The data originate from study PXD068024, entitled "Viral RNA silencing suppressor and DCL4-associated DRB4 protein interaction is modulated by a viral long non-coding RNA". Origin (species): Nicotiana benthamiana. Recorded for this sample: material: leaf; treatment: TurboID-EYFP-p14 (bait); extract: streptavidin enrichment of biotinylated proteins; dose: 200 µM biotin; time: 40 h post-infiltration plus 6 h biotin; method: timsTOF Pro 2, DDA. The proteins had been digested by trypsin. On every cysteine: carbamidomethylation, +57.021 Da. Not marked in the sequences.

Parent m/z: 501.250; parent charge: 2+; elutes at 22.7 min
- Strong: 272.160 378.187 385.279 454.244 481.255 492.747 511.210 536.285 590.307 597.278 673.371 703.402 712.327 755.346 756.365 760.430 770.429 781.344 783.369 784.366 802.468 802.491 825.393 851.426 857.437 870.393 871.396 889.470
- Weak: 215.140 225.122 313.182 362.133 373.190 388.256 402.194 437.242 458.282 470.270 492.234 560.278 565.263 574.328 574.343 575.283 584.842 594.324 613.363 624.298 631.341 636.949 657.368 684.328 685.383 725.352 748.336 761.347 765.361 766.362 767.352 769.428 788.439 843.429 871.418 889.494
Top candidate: GSKEYFASI
Assignment confidence: near certain, 99%
Bond coverage: 6 of 8
Neutral mass: 1000.485 Da
Order not shown by the fragments: G1-S2, K3-E4
Peak assignments: y3-H2O at 272.160, b4 at 402.194, y4 at 437.242, prec-NH3++ at 492.747, b5 at 565.263, a6 at 684.328, b6 at 712.327, b7-H2O at 765.361, b7 at 783.369, b7 iso1 at 784.366, y7 at 857.437, b8 at 870.393